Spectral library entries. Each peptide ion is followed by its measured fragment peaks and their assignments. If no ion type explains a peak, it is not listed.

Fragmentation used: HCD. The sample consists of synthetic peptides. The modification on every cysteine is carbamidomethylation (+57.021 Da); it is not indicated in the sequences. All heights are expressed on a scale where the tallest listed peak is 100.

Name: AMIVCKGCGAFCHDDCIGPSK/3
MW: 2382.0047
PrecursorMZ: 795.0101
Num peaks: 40
110.071 6 H immonium
129.102 16 y1-H2O
147.113 15 y1
175.090 21 a2
203.085 39 b2
289.134 8 CK internal
316.169 44 b3
331.198 10 y3
387.246 6 a4
388.219 24 y4
415.240 15 b4
514.731 18 y9^2
594.743 12 y10^2
661.335 13 y6
668.284 11 y11^2
689.957 42 y18^3
727.653 65 y19^3
732.320 6 y13^2
746.827 12 b13^2
771.334 26 y20^3
776.370 15 y7
789.010 35 parent-H2O^3
789.344 61 parent-NH3^3
804.344 13 b14^2
812.329 8 y14^2
840.830 67 y15^2
861.858 15 b15^2
891.393 15 y8
904.878 38 y16^2
920.432 6 b8
976.383 13 y17-NH3^2
984.896 100 y17^2
998.412 10 b17^2
1026.914 23 b18^2
1028.454 18 y9
1034.424 85 y18^2
1048.479 6 b10
1090.978 52 y19^2
1188.471 11 y10
1195.547 6 b11
Estimated confidence: secure

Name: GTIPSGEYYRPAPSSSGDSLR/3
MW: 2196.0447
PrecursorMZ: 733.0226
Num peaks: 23
136.076 2 Y immonium
157.097 1 PS-CO internal
159.077 1 b2
185.092 2 PS internal
254.150 10 b3-H2O
371.156 1 PSGE internal
375.235 3 y3
453.220 1 y9^2
615.314 1 y12^2
642.638 82 y18^3
680.333 7 y19^3
696.848 3 y13^2
727.350 1 parent-NH3^3
778.379 7 y14^2
842.901 3 y15^2
871.411 15 y16^2
905.435 2 y9
905.923 1 y17-H2O^2
914.927 23 y17^2
954.449 3 y18-H2O^2
963.453 100 y18^2
1019.997 2 y19^2
1073.523 1 y11
Estimated confidence: secure

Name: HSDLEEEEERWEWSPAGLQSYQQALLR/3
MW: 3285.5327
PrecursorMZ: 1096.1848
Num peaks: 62
110.071 20 H immonium
175.119 8 y1
225.098 21 b2
288.202 3 y2
340.125 11 b3
401.286 3 y3
425.212 2 a4
453.209 8 b4
472.322 4 y4
554.297 3 PAGLQS internal
582.253 10 b5
600.380 5 y5
627.763 5 b10^2
711.295 5 b6
720.806 3 b11^2
722.898 33 y13^2
728.441 6 y6
766.416 13 y14^2
785.326 19 b12^2
840.337 4 b7
859.455 4 y15^2
878.366 20 b13^2
891.504 4 y7
912.875 7 b14-H2O^2
921.881 41 b14^2
969.377 5 b8
970.398 4 b15^2
978.537 15 y8
1005.928 18 b16^2
1017.013 3 y17^2
1034.437 11 b17^2
1082.473 4 b18-NH3^2
1090.182 100 parent-H2O^3
1090.977 18 b18^2
1098.424 3 b9
1106.595 17 y9
1155.006 12 b19^2
1159.585 9 y19^2
1198.522 5 b20^2
1219.681 4 y10
1224.109 6 y20^2
1271.051 3 b21-H2O^2
1276.702 11 y11
1280.061 4 b21^2
1288.632 8 y21^2
1344.099 2 b22^2
1344.599 5 b22^2 13C
1347.737 3 y12
1353.150 13 y22^2
1417.671 9 y23^2
1444.793 16 y13
1474.219 7 y24^2
1500.184 4 b25^2
1531.719 18 y25^2
1556.720 5 b26^2
1566.239 3 y26-H2O^2
1569.651 3 b12
1575.246 20 y26^2
1717.914 2 y15
1755.728 3 b13
1824.755 2 b14-H2O
1842.750 6 b14
Estimated confidence: secure